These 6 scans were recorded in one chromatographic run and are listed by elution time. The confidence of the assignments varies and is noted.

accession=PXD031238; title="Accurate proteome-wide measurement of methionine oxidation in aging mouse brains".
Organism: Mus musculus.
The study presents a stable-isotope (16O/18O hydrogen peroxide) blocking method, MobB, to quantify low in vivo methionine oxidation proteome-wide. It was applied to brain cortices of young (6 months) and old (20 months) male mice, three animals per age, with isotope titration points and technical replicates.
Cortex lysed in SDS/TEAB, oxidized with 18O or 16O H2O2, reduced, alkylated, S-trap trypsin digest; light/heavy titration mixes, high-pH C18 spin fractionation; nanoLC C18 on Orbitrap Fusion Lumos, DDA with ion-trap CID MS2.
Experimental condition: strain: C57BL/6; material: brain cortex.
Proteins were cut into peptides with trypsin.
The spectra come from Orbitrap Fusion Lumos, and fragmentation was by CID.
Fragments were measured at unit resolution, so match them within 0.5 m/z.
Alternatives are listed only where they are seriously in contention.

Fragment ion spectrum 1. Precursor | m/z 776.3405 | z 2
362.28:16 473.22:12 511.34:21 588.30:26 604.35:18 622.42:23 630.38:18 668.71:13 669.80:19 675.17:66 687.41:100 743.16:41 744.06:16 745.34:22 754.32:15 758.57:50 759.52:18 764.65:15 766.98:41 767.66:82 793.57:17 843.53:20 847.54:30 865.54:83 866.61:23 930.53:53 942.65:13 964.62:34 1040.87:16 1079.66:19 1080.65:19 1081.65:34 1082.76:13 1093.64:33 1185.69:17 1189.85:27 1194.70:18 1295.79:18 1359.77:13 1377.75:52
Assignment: AGQTTYSGVVDC[+47.9847]FR, 40%
Precursor neutral mass: 1550.666 Da
Peaks accounted for: y3 473.22, y4 588.30, b6-H2O 604.35, b6 622.42, y5 687.41, p-H2O(2+) 767.66, y7 843.53, b9-H2O 847.54, b9 865.54, b9 M+1 866.61, y8 930.53, b10 964.62, b11 1079.66, y9 1093.64, y10 1194.70, y11 1295.79, b13-H2O 1359.77, b13 1377.75

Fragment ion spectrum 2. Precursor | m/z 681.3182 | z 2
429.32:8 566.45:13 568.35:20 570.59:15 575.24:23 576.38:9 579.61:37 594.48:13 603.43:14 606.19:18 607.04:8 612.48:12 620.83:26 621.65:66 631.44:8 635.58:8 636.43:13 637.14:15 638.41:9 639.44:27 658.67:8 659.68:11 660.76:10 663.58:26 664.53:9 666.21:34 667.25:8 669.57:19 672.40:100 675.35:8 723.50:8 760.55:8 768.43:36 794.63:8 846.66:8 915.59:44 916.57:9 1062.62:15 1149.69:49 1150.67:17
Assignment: VLSFFEADM(+15.99)ER isolated at M+2, 30%
Precursor neutral mass: 1360.622 Da (M+2 peak)
Peaks accounted for: b4-H2O 429.32, y4 566.45, b5 594.48, y5 637.14, b6 723.50, b7 794.63

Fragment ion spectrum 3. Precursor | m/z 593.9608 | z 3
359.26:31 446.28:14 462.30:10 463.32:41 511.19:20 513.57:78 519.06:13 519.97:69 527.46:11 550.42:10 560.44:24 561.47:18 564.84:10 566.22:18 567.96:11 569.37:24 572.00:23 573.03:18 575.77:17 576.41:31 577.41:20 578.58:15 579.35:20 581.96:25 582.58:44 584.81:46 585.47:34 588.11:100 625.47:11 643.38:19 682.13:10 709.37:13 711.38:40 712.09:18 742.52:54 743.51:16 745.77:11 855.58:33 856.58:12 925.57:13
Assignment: TGLEELVLSEM(+15.99)NSPSR isolated at M+2, 80%
Precursor neutral mass: 1778.861 Da (M+2 peak)
Peaks accounted for: y3 359.26, y4 446.28, y8(2+) 462.30, y9(2+) 519.06, b10-H2O(2+) 527.46, y5 560.44, b6 643.38, b7 742.52, b7 M+1 743.51, b8 855.58, b8 M+1 856.58

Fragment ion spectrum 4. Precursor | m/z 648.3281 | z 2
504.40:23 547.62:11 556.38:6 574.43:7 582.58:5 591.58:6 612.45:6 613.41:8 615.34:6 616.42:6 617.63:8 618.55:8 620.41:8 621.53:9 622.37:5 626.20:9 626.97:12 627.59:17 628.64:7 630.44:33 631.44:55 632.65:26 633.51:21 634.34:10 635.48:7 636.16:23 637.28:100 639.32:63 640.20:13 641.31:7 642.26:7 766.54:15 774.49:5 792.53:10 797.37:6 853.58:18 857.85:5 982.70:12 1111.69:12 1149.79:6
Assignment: IAEESN(+0.98)FPFIK, 95%
PTMs: deamidation on N6
Precursor mass error: -2.2 ppm
Precursor neutral mass: 1294.642 Da
Order not shown by the fragments: I1-A2, N6-F7, P8-I10
Peaks accounted for: y4 504.40, y9-H2O(2+) 547.62, y9(2+) 556.38, p-H2O(2+) 639.32, y6 766.54, b7-H2O 774.49, b7 792.53, y7 853.58, y8 982.70, y9 1111.69, b10 1149.79

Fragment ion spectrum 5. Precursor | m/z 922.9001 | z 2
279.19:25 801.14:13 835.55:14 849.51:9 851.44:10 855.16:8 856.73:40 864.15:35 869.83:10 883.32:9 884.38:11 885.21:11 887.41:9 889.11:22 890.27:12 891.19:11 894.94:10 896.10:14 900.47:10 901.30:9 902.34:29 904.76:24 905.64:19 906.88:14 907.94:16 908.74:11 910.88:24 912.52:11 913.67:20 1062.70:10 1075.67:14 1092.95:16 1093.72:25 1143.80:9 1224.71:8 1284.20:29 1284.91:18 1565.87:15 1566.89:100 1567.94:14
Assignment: TYDM(+15.99)IQYYQNDIPY isolated at M+2, 50%
Precursor neutral mass: 1843.786 Da (M+2 peak)
Peaks accounted for: y2 279.19, y7 912.52, y8 1075.67

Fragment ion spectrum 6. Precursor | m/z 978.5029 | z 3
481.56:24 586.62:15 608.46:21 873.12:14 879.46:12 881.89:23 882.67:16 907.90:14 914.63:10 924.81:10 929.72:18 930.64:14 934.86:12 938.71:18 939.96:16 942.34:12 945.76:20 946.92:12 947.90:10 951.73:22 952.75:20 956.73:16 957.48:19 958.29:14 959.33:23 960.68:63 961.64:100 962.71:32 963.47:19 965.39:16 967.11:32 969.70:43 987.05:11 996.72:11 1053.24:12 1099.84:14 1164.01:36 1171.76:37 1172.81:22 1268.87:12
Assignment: SLSKPQEILTFDFQQPIPQQPM(+15.99)QSK isolated at M+2, 60%
Precursor neutral mass: 2932.487 Da (M+2 peak)
Peaks accounted for: b15-H2O(2+) 873.12, b15(2+) 881.89, y8-NH3 942.34, y8 959.33, b17(2+) 987.05, b9 996.72, b19(2+) 1099.84, b20(2+) 1164.01